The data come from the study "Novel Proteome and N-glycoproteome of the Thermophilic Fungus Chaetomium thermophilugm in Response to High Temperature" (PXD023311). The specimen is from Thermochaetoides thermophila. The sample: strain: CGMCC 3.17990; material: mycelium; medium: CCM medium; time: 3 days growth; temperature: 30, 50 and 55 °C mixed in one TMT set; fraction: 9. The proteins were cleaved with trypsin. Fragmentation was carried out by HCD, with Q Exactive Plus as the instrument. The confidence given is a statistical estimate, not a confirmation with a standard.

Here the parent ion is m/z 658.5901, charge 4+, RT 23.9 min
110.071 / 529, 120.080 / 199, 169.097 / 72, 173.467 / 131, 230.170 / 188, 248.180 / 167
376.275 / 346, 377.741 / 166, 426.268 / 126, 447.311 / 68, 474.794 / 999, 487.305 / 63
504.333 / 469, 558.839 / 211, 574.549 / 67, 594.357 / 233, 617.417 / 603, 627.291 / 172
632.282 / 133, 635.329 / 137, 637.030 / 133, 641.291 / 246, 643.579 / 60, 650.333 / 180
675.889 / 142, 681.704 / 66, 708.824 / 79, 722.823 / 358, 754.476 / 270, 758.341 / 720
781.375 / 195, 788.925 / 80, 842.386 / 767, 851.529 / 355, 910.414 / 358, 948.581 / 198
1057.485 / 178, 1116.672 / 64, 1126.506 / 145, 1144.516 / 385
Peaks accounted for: 376.275 (y1), 504.333 (y2), 617.417 (y3), 754.476 (y4), 377.741 (y4 2+), 851.529 (y5), 426.268 (y5 2+), 948.581 (y6), 474.794 (y6 2+), 1116.672 (y8), 558.839 (y8 2+), 594.357 (y9 2+), 675.889 (y10 2+), 650.333 (b4), 781.375 (b5), 910.414 (b6), 1057.485 (b7), 1144.516 (b8), 641.291 (b9 2+), 722.823 (b10 2+), 758.341 (b11 2+), 842.386 (b13 2+), 487.305 (y2-NH3), 1126.506 (b8-H2O), 632.282 (b9-H2O 2+), 169.097 (AP internal), 110.071 (immonium H), 120.080 (immonium F), 230.170 (cleaved tag)
Interpretation: (+229.16)-GEFSMEFSHYAPAPPHLQK(+229.16)
Estimated probability: 99%
Other contenders: nothing close
Chemical formula: C116[13C]8H181N27[15N]2O32S | Mass error: -1.7 ppm | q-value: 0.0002 | Source protein: Elongation factor G, mitochondrial (MEF1, G0SBX5) | Organism: Chaetomium thermophilum | Neutral mass: 2630.331 Da